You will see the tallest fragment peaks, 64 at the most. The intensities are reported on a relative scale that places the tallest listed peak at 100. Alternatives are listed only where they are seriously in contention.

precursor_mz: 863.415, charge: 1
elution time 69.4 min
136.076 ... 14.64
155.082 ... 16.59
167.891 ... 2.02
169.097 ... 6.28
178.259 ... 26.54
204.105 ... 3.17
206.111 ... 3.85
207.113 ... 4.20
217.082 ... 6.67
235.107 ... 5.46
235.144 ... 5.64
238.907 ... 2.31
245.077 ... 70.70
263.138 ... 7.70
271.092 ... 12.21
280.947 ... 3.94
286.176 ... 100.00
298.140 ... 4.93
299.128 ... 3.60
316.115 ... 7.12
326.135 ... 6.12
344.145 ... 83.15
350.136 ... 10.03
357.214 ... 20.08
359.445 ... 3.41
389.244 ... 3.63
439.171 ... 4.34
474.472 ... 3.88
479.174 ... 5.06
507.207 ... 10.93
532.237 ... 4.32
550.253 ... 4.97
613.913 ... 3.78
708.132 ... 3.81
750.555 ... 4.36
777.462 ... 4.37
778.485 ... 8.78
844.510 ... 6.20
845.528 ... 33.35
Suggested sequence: DEVYAPGL
Certainty: 95%
PTMs: none | Calculated monoisotopic mass: 862.4072 Da | Explained intensity: 66% | Backbone bonds with an ion: 4 of 7 | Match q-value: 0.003 | From protein: Splicing factor 3A subunit 1 (SF3A1, Q15459) | Position in protein: 453-460 | Organism: Homo sapiens | Measured neutral mass: 862.408 Da
Fragment assignments:
ion	m/z
immonium Y	136.076
int. PG	155.082
int. AP	169.097
int. YA-CO	207.113
a2+	217.082
int. YA	235.107
int. VY-CO	235.144
b2+	245.077
int. VY	263.138
y3+	286.176
b3+	344.145
y4+	357.214
b4+	507.207

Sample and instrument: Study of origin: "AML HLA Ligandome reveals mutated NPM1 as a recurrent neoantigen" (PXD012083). This sample is of Homo sapiens origin. Protease treatment was omitted before the peptides were measured. The experiment used HCD for fragmentation.